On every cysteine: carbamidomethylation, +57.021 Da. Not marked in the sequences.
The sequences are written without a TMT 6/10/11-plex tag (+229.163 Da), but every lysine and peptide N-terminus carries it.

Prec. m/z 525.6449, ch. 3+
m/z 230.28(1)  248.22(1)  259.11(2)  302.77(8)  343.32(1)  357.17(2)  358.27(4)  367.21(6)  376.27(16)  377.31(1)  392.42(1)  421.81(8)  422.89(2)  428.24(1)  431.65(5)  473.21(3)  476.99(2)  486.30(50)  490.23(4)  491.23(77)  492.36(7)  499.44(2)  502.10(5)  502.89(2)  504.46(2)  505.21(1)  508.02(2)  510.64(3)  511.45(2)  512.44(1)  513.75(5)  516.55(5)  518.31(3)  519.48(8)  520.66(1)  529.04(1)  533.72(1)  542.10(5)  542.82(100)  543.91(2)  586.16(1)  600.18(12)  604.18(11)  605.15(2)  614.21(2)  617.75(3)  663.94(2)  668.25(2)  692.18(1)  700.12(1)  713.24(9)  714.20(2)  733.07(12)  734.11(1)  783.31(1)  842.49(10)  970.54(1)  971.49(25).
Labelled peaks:
y1 +K 376.27
y2 +D 491.23
y3 +I 604.18
y3^2 302.77
y4 +E 733.07
y4^2 367.21
y5^2 +E 431.65
b3 +VVW 614.21
b4 +V 713.24
b4^2 357.17
b5 +E 842.49
b5^2 421.81
b6 +E 971.49
b6^2 486.30
b7^2 +I 542.82
b8^2 +D 600.18
y2-H2O 473.21
precursor-H2O^3 519.48
y1 M+1 377.31
y2 M+1 492.36
y3 M+1 605.15
b4 M+1 714.20
y4 M+1 734.11
What it could be:
1. VVWVEEIDK (50%)
2. VVWVEELDK (50%)
Neutral mass: 1573.913 Da

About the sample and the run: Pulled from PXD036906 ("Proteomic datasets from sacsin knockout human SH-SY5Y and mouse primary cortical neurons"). Biological source: Mus musculus. For digestion, trypsin was used. The fragments were produced by CID. Low-resolution MS/MS; allow 0.5 m/z on fragment masses.